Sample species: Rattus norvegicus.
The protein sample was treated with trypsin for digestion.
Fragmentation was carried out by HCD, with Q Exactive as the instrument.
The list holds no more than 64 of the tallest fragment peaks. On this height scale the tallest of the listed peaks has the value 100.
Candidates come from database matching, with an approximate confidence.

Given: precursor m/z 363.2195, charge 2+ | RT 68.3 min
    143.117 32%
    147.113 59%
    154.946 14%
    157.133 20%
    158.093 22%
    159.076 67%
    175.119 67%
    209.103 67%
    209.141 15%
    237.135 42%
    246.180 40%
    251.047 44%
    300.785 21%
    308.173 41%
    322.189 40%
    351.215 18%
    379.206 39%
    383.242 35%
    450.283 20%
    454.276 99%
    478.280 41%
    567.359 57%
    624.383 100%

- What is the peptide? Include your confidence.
  TGLAHVK
Match probability: 0.99
Other candidates: none found

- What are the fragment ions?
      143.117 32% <?>
    147.113 59% <y1>
    154.946 14% <?>
    157.133 20% <?>
    158.093 22% <?>
    159.076 67% <b2>
    175.119 67% <?>
    209.103 67% <int. AH>
    209.141 15% <int. HV-CO>
    237.135 42% <int. HV>
    246.180 40% <y2>
    251.047 44% <?>
    300.785 21% <?>
    308.173 41% <int. AHV>
    322.189 40% <int. LAH>
    351.215 18% <?>
    379.206 39% <int. GLAH>
    383.242 35% <y3>
    450.283 20% <?>
    454.276 99% <y4>
    478.280 41% <?>
    567.359 57% <y5>
    624.383 100% <y6>

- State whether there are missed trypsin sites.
  None.